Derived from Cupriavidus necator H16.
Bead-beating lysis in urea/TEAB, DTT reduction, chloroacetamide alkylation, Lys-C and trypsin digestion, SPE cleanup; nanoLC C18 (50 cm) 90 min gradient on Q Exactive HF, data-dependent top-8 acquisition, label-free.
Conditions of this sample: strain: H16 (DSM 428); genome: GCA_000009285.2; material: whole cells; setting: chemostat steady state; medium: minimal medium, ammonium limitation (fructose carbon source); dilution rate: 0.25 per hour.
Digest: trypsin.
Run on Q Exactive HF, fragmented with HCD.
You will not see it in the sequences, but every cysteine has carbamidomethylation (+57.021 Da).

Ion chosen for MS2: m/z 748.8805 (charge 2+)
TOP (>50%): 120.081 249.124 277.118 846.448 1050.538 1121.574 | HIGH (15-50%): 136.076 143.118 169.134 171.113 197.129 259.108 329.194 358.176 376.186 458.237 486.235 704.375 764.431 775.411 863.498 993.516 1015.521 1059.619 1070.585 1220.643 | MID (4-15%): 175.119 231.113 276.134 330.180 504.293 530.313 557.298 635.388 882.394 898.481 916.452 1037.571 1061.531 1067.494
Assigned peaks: y1 +R at 175.119; y3 +GP at 329.194; y4 +E at 458.237; y6 +FV at 704.375; y7 +A at 775.411; y8 +A at 846.448; y9 +F at 993.516; y10 +G at 1050.538; y11 +A at 1121.574; y12 +V at 1220.643; b2 +EF at 277.118; b3 +V at 376.186; b2-18 at 259.108; b3-18 at 358.176; b5-18 at 486.235; a2 at 249.124; internal-AGF at 276.134; Imm-F at 120.081
Call: EFVAGFAAFVEGPR (very high)
PTMs: none
Formula: C71H101N17O19
Theoretical neutral mass: 1495.7460 Da
Precursor mass error: +0.3 ppm
Explained intensity: 65%
Backbone bonds with an ion: 10 of 13
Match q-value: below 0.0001
Protein: NAD(P)H-dependent oxidoreductase (H16_A1676, Q0KB16)
Observed mass: 1495.746 Da
Further peaks fit a co-eluting peptide: GIPVGIHPEEGVPVVEIVFTR [z=3] - b2 at 171.113; y5 at 635.388; y6 at 764.431; y7 at 863.498; y9 at 1059.619